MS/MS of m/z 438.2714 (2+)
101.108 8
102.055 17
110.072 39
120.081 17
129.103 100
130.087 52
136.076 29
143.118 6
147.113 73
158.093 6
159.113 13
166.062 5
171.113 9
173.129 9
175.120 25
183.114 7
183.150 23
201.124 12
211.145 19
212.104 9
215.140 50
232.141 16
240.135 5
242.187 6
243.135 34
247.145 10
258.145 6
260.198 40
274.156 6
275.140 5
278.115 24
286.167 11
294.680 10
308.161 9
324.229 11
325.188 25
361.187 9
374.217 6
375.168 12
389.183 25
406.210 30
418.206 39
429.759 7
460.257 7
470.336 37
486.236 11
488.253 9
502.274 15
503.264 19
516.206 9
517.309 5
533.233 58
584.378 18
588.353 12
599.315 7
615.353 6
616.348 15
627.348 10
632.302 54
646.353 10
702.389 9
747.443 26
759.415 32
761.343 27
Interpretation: KYNPILK (confidence 98%)
PTMs: none; Formula: C42H70N10O10; Calculated monoisotopic mass: 874.5276 Da; Intensity explained: 45%; Bonds covered: 6 of 6; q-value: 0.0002; Precursor neutral mass: 874.528 Da; Stretches of unproven order: none
Matched peaks:
101.108 8 a1
102.055 17 ?
110.072 39 ?
120.081 17 ?
129.103 100 y1-H2O
130.087 52 y1-NH3
136.076 29 Y immonium
143.118 6 ?
147.113 73 y1
158.093 6 ?
159.113 13 ?
166.062 5 ?
171.113 9 ?
173.129 9 ?
175.120 25 ?
183.114 7 ?
183.150 23 ?
201.124 12 ?
211.145 19 ?
212.104 9 ?
215.140 50 ?
232.141 16 ?
240.135 5 ?
242.187 6 y2-H2O
243.135 34 ?
247.145 10 ?
258.145 6 ?
260.198 40 y2
274.156 6 b2-H2O
275.140 5 b2-NH3
278.115 24 ?
286.167 11 ?
294.680 10 ?
308.161 9 ?
324.229 11 internal PIL
325.188 25 internal NPI
361.187 9 ?
374.217 6 ?
375.168 12 internal YNP
389.183 25 b3-NH3
406.210 30 b3
418.206 39 ?
429.759 7 precursor-NH3(2+)
460.257 7 ?
470.336 37 y4
486.236 11 b4-NH3
488.253 9 internal YNPI
502.274 15 ?
503.264 19 b4
516.206 9 ?
517.309 5 ?
533.233 58 ?
584.378 18 y5
588.353 12 a5
599.315 7 ?
615.353 6 ?
616.348 15 b5
627.348 10 ?
632.302 54 ?
646.353 10 ?
702.389 9 ?
747.443 26 y6
759.415 32 ?
761.343 27 ?

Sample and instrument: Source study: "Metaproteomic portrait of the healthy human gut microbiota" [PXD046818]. Sample conditions: organism: human gut metagenome; material: feces; clinical group: healthy. Digestion protease: trypsin. Note that the data were acquired on orbitrap with HCD fragmentation.